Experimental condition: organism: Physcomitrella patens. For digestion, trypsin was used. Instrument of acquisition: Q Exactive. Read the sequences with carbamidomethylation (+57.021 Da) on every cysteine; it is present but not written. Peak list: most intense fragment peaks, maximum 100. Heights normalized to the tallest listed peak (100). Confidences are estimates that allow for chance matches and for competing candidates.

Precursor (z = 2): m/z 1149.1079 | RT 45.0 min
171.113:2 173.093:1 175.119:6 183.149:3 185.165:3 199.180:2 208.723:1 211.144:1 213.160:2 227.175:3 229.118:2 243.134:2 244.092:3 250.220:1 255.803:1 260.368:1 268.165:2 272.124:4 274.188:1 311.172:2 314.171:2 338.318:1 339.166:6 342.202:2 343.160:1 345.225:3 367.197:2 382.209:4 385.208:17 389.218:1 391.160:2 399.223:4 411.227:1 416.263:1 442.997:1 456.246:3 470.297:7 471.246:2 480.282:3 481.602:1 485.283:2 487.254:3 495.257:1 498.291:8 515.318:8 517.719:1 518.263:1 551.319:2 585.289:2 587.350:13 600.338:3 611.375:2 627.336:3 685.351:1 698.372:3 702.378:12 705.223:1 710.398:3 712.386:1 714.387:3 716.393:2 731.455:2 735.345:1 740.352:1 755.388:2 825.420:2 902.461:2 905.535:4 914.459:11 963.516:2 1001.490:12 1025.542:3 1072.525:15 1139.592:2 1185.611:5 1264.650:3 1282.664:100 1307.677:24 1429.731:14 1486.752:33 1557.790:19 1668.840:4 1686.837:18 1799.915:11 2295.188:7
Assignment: LGVDIIEAGFPIASPDDLEAVR
Probability: 99%
Molecular formula: C103H165N25O34; Monoisotopic mass: 2296.1951 Da; Precursor mass error: +2.7 ppm; Neutral mass: 2296.201 Da
Annotated peaks:
171.11	b2
175.12	y1
183.15	internal PI-CO
199.18	internal II-CO
211.14	internal PI
227.18	internal II
229.12	internal DI
243.13	internal IE
272.12	internal GVD
274.19	y2
314.17	internal IEA
342.20	internal DII
345.23	y3
367.20	b4-H2O
385.21	b4
470.30	a5
471.25	internal DIIE
480.28	b5-H2O
498.29	b5
587.35	y5
611.38	b6
685.35	y6-NH3
702.38	y6
914.46	y8
1001.49	y9
1072.53	y10
1185.61	y11
1264.65	y12-H2O
1282.66	y12
1429.73	y13
1486.75	y14
1557.79	y15
1686.84	y16
1799.92	y17